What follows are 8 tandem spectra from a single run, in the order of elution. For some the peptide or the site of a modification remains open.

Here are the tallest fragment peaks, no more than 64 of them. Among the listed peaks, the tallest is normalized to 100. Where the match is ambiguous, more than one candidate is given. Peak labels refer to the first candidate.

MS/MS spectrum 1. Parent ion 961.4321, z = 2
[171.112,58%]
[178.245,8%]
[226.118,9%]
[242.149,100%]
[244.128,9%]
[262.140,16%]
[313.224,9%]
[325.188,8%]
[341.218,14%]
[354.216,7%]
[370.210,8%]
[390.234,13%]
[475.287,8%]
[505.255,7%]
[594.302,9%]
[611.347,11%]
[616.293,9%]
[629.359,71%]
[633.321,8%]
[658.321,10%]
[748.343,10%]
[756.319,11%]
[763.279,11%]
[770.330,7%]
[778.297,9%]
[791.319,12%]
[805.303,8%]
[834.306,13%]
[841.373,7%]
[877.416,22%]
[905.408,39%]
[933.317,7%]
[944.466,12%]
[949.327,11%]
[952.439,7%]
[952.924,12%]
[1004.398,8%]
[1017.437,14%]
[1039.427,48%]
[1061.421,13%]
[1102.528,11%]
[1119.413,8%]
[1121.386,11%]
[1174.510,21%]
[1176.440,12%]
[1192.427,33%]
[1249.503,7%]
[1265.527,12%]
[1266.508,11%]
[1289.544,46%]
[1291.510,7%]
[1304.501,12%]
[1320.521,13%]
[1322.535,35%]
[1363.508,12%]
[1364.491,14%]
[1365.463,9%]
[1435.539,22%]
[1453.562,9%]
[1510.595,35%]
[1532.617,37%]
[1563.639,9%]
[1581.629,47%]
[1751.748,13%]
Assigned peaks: 242.149 -> b3; 171.112 -> b2; 1581.629 -> y15; 1289.544 -> b14; 905.408 -> b10; 1532.617 -> b16; 1322.535 -> y12; 1510.595 -> y14; 877.416 -> a10; 1174.510 -> b13; 262.140 -> y2; 341.218 -> b4; 1017.437 -> y9; 390.234 -> y3; 1751.748 -> y17; 952.924 -> prec-NH3^2; 791.319 -> y15^2; 1265.527 -> y11; 748.343 -> y6; 1563.639 -> y15-H2O; 244.128 -> y2-H2O; 616.293 -> y5-NH3; 313.224 -> a4; 1453.562 -> y13; 633.321 -> y5; 505.255 -> y4; 952.439 -> prec-H2O^2
Matches:
- AVAVAGMGPEPGDDQDKDK with a sodium ion in place of a proton (+21.982 Da); the site is not settled: probable, 90%
Observed mass: 1920.850 Da

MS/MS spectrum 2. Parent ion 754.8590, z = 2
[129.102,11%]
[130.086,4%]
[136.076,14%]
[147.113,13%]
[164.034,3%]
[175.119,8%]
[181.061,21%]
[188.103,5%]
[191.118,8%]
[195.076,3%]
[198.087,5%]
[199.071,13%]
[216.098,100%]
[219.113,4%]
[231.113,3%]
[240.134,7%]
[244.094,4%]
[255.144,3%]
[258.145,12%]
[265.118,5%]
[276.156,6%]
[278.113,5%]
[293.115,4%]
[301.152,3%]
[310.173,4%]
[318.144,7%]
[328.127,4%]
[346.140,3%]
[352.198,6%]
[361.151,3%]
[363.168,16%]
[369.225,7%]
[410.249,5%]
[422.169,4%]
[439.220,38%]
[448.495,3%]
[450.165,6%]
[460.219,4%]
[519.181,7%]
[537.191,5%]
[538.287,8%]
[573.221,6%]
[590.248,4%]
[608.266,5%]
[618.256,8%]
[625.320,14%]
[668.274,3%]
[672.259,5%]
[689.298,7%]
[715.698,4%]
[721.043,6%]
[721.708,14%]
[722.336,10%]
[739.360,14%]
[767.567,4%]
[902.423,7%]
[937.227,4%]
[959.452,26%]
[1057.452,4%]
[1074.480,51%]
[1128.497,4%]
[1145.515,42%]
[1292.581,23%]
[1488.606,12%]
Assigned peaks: 216.098 -> b2; 1074.480 -> y9; 1145.515 -> y10; 439.220 -> y3; 959.452 -> y8; 1292.581 -> y11; 363.168 -> b3; 136.076 -> immonium Y; 739.360 -> y6; 625.320 -> y5; 199.071 -> b2-NH3; 147.113 -> y1; 258.145 -> y2-H2O; 129.102 -> y1-H2O; 722.336 -> y6-NH3; 538.287 -> y4; 191.118 -> internal FA-CO; 902.423 -> y7; 450.165 -> internal N[Deamidated]GYN; 276.156 -> y2; 278.113 -> internal YN; 198.087 -> b2-H2O; 188.103 -> a2; 265.118 -> internal YE-CO; 244.094 -> internal AN[Deamidated]G; 422.169 -> internal GYNS; 1057.452 -> y9-NH3; 130.086 -> y1-NH3; 293.115 -> internal YE; 1128.497 -> y10-NH3; 219.113 -> internal FA; 346.140 -> b3-NH3; 301.152 -> internal NSV
Matches:
- SQFAN[Deamidated]GYNSVYEK with an M+1 precursor: probable, 90%
Observed mass: 1507.703 Da (M+1 peak)

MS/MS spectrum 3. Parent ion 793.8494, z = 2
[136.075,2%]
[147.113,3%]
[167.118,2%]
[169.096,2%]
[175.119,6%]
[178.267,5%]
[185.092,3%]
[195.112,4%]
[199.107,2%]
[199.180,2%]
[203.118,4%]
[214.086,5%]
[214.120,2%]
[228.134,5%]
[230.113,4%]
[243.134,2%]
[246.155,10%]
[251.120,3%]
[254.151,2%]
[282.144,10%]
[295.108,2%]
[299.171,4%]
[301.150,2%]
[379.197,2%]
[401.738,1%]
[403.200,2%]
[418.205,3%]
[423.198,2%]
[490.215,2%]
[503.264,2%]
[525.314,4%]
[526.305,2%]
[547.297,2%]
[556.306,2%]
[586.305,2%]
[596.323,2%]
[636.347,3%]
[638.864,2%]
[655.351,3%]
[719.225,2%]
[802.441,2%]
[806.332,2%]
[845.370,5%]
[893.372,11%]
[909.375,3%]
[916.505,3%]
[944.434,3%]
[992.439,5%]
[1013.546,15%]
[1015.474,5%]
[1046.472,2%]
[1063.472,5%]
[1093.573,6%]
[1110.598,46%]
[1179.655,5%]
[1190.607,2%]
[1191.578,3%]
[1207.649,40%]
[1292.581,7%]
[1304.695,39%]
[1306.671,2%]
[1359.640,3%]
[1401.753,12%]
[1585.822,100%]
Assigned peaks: 893.372 -> y8; 246.155 -> y2; 1292.581 -> y12; 175.119 -> y1; 992.439 -> y9; 1063.472 -> y10; 418.205 -> y4; 295.108 -> b2; 1046.472 -> y10-NH3; 806.332 -> y7
Matches:
- FM[Oxidation]TQAVSMQEGDAR: favoured, 75%
Observed mass: 1585.684 Da

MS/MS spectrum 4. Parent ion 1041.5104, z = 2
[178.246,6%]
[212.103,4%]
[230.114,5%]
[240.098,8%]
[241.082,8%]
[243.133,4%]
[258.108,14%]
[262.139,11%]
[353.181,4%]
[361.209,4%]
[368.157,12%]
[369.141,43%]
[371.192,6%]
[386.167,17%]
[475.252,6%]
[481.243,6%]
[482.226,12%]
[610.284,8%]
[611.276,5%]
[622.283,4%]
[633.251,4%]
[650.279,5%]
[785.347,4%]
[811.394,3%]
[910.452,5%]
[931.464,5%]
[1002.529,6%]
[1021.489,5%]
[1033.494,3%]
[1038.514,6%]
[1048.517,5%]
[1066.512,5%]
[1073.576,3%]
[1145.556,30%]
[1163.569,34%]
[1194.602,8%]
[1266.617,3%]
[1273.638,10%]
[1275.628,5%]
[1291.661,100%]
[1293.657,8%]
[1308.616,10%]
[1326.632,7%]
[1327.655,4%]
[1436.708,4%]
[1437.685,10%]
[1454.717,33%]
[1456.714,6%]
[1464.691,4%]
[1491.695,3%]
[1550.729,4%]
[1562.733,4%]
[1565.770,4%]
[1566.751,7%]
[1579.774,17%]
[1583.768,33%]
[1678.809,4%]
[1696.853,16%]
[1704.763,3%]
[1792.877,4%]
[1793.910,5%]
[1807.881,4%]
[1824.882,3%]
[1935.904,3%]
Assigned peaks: none
Matches: unassigned
Observed mass: 2081.006 Da

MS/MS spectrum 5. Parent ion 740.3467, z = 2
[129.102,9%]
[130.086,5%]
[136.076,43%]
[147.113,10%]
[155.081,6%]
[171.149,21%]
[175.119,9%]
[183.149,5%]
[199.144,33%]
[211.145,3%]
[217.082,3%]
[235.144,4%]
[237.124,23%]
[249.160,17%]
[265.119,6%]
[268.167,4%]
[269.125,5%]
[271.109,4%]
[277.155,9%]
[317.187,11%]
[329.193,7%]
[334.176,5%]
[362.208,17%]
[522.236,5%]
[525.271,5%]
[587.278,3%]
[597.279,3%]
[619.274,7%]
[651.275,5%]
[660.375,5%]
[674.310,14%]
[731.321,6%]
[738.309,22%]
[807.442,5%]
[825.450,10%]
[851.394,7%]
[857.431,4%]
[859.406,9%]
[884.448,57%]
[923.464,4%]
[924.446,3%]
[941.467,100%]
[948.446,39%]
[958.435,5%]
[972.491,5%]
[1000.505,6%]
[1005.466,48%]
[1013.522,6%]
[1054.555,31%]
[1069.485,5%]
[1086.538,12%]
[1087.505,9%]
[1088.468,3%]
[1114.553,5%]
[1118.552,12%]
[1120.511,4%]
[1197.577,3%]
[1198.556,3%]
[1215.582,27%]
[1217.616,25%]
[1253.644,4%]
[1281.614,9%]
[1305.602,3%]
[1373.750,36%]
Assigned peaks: none
Matches: no reliable match
Observed mass: 1478.679 Da

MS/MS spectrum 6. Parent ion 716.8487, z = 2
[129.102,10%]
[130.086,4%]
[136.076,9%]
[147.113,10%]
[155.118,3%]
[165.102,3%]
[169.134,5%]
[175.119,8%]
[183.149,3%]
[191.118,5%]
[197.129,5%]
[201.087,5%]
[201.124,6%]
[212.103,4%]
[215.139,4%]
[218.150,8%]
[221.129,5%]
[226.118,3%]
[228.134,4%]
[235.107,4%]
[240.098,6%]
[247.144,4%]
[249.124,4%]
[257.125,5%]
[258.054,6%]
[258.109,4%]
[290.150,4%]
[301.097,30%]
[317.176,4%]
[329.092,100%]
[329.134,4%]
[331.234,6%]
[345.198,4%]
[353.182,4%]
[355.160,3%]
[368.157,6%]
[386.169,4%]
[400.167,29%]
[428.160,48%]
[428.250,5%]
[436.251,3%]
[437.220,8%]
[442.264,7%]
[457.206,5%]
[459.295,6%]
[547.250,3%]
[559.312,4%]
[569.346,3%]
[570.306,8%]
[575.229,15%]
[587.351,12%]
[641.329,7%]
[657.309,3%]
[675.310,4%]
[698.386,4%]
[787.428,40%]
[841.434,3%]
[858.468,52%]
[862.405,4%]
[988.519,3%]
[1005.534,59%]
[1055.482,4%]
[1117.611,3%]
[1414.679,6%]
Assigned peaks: 329.092 -> b4; 1005.534 -> y9; 858.468 -> y8; 428.160 -> b5; 787.428 -> y7; 301.097 -> a4; 400.167 -> a5; 575.229 -> b6; 587.351 -> y5; 129.102 -> y1-H2O; 147.113 -> y1; 218.150 -> y2; 442.264 -> y4-NH3; 258.054 -> b3; 201.124 -> y2-NH3; 368.157 -> internal EQQ-H2O; 331.234 -> y3; 459.295 -> y4; 240.098 -> internal EQ-H2O; 201.087 -> internal AE; 257.125 -> internal QQ; 457.206 -> internal AEQQ; 130.086 -> y1-NH3; 258.109 -> internal EQ; 228.134 -> internal GAV; 698.386 -> y6-H2O; 247.144 -> internal VF; 290.150 -> internal FAA; 386.169 -> internal EQQ; 841.434 -> y8-NH3; 988.519 -> y9-NH3
Matches:
- C[Pyro-carbamidomethyl]GGAVFAAEQQLAK: favoured, 70%
Observed mass: 1431.683 Da

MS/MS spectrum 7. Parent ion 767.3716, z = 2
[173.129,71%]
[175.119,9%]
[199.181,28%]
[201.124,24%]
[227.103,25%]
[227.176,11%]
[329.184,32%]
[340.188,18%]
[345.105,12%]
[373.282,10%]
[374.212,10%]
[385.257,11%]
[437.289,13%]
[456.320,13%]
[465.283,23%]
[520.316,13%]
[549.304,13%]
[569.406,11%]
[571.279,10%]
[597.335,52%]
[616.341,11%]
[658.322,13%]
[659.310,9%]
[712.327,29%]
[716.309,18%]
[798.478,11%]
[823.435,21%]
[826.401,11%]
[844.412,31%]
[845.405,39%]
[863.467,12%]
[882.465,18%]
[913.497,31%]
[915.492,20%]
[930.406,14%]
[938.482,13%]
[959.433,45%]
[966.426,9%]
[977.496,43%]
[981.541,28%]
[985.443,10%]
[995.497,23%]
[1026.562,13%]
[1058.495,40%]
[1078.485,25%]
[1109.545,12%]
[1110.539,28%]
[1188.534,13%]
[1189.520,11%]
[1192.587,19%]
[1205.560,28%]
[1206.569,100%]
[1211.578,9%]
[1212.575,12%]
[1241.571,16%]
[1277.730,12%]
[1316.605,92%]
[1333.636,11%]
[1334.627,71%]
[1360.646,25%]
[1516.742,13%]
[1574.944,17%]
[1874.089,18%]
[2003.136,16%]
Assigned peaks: 1316.605 -> y11-NH3; 173.129 -> a2; 959.433 -> y8; 1058.495 -> y9; 329.184 -> b3; 712.327 -> b6; 1205.560 -> y10; 201.124 -> b2; 1188.534 -> y10-NH3; 549.304 -> y5; 1333.636 -> y11; 985.443 -> b8
Matches:
- SIQFVDWSPTGFK, carrying a sodium ion in place of a proton (+21.982 Da) at an undetermined site: probable, 90%
Observed mass: 1532.729 Da

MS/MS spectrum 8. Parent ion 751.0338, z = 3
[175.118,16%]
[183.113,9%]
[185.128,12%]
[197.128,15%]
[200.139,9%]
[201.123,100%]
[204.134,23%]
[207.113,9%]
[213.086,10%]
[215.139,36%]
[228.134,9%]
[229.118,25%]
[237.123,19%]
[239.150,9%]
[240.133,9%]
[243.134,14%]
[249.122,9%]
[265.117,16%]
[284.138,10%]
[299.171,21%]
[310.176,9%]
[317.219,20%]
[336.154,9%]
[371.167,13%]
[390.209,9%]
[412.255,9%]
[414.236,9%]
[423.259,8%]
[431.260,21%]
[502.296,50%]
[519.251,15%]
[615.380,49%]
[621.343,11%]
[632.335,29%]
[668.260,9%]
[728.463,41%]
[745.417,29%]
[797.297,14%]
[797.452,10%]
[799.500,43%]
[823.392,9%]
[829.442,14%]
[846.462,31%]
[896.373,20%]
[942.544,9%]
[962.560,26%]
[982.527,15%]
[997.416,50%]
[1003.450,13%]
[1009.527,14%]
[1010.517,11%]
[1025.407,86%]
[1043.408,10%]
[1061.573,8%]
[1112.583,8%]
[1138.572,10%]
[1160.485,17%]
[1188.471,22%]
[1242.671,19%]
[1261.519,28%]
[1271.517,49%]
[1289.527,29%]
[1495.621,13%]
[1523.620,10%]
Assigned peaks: 201.123 -> a2; 1025.407 -> b10; 502.296 -> y5; 997.416 -> a10; 615.380 -> y6; 1271.517 -> b12-H2O; 799.500 -> y8; 728.463 -> y7; 1289.527 -> b12; 1261.519 -> a12; 962.560 -> y9; 229.118 -> b2; 204.134 -> y2; 1188.471 -> b11; 299.171 -> internal IAN; 431.260 -> y4; 317.219 -> y3; 237.123 -> internal YT-CO; 1160.485 -> a11; 265.117 -> internal YT; 1495.621 -> a14; 185.128 -> internal AI; 1523.620 -> b14; 228.134 -> internal NL; 414.236 -> y4-NH3; 200.139 -> internal NL-CO; 412.255 -> internal IIAN; 336.154 -> internal TYA
Matches:
- DLGGQSTTNEYTYAIIANLGK and a sodium ion in place of a proton (+21.982 Da), position not fixed by the fragments: probable, 90%
Observed mass: 2250.080 Da

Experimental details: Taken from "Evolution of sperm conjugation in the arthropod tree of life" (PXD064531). Sample conditions: organism: Cuerna striata; material: spermatostyles (pooled from several males); extract: SDS-PAGE gel slice, in-gel tryptic digest; fraction: gel slice 2. The peptides come from proteins digested with trypsin. Run on Orbitrap Fusion Lumos.